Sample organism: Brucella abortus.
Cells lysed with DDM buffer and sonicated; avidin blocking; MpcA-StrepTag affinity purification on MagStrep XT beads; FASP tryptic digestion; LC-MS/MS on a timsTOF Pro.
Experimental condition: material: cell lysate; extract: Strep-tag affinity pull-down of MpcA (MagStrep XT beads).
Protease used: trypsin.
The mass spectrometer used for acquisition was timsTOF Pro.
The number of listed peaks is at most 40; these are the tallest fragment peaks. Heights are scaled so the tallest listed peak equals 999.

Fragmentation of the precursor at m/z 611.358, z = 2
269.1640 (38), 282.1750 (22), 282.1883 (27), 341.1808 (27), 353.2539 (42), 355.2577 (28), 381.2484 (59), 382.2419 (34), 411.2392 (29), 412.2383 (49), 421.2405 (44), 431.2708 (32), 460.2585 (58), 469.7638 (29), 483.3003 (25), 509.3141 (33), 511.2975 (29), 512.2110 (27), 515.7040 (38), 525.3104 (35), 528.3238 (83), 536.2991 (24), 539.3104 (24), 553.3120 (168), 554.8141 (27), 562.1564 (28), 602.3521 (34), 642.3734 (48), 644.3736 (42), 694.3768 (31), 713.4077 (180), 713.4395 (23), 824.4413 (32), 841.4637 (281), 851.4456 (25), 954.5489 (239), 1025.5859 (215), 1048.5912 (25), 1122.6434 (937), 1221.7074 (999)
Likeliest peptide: VPALQANPQKR - confident, 99%
PTMs: none; Chemical formula: C53H92N18O15; Share of listed intensity explained: 84%; Bonds covered: 8 of 10; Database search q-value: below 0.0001; Protein match: Small ribosomal subunit protein uS12 (rpsL, Q57CQ3); Protein's organism: Brucella abortus; Measured neutral mass: 1220.701 Da; Stretches of unproven order: Q9-R11
Explained peaks:
353.2539 → a4
381.2484 → b4
421.2405 → y7²⁺
431.2708 → y3
509.3141 → b5
511.2975 → y4-NH3
528.3238 → y4
553.3120 → y10-NH3²⁺
602.3521 → precursor-H2O²⁺
642.3734 → y5
694.3768 → b7
713.4077 → y6
824.4413 → y7-NH3
841.4637 → y7
954.5489 → y8
1025.5859 → y9
1122.6434 → y10
1221.7074 → precursor